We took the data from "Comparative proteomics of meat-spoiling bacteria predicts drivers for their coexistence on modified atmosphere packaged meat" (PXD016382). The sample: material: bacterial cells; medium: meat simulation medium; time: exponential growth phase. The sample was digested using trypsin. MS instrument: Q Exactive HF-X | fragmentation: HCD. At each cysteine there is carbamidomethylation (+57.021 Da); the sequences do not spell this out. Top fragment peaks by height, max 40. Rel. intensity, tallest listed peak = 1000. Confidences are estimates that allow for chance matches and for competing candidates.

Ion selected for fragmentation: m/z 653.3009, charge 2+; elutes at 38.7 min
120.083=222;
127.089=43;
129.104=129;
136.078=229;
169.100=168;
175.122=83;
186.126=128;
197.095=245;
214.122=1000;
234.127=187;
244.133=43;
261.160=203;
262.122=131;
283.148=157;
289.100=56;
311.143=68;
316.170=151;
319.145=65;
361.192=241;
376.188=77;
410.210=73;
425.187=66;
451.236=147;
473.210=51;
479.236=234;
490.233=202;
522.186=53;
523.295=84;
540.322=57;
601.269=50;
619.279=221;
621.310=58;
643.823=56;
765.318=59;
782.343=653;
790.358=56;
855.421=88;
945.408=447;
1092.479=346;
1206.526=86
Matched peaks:
261.160	y2
376.188	y3
490.233	y4
619.279	y5
782.343	y6
945.408	y7
473.210	y7^2+
1092.479	y8
1206.526	y9
214.122	b2
361.192	b3
129.104	y1-18
244.133	y2-17
601.269	y5-18
765.318	y6-17
197.095	b2-17
186.126	a2
234.127	NF-28 internal
262.122	NF internal
283.148	FY-28 internal
311.143	FY internal
425.187	NFY internal
120.083	immonium F
136.078	immonium Y
Possible sequences:
#1 VNFYYENDNK [0.99]
Mods: none; Formula: C59H80N14O20; Calculated mass: 1304.5673 Da; Explained intensity: 78%; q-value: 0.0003; Protein's organism: Brochothrix thermosphacta; Observed mass: 1304.587 Da